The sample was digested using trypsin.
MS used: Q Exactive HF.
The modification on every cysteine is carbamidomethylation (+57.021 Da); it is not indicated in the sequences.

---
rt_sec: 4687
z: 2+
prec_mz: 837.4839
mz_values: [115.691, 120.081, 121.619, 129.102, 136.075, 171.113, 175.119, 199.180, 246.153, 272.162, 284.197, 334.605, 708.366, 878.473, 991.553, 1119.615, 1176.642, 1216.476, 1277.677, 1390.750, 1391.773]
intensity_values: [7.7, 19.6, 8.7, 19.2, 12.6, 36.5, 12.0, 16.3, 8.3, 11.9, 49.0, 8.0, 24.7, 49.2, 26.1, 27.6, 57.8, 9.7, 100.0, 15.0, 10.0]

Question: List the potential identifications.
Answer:
- VALITGGALGIGYEIAR, 99%

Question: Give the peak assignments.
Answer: 175.119 (y1), 246.153 (y2), 708.366 (y6), 878.473 (y8), 991.553 (y9), 1119.615 (y11), 1176.642 (y12), 1277.677 (y13), 1390.750 (y14), 171.113 (b2), 284.197 (b3), 272.162 (internal-ITG), 136.075 (Imm-Y)

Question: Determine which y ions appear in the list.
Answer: y1, y2, y6, y8, y9, y11, y12, y13 and y14.

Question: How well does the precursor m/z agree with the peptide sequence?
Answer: A theoretical m/z of 837.4829 puts the error at +1.2 ppm.

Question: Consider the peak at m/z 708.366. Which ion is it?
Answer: m/z 708.366 = y6; the last 6 residues (GYEIAR), charge 1+.